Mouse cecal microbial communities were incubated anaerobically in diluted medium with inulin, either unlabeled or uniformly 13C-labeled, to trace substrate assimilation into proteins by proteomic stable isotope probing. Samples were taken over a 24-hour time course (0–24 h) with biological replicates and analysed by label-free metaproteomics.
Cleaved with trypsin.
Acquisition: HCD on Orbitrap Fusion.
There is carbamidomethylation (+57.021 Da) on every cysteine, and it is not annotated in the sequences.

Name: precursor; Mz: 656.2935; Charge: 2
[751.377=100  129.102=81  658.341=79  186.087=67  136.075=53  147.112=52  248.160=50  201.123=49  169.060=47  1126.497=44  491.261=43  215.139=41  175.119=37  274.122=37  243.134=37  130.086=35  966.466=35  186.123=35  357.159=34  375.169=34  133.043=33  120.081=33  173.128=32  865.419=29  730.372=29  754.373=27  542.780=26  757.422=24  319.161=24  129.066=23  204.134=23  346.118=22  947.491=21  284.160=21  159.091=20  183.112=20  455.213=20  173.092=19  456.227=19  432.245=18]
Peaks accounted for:
ion	m/z
y6	751.377
y1-H2O	129.102
b2	186.087
Y immonium	136.075
y1	147.112
y2	248.160
b2-NH3	169.060
y9	1126.497
y4	491.261
y1-NH3	130.086
y8	966.466
C(cam) immonium	133.043
y7	865.419
b3	346.118
W immonium	159.091
Likeliest peptide: GQCTNPYGWTK (0.99)
Mods: only the fixed ones
Molecular formula: C57H82N16O18S
Theoretical neutral mass: 1310.5714 Da
Share of listed intensity explained: 48%
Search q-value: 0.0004
Observed mass: 1310.572 Da
Order not shown by the fragments: G1-Q2, P6-Y7, G8-W9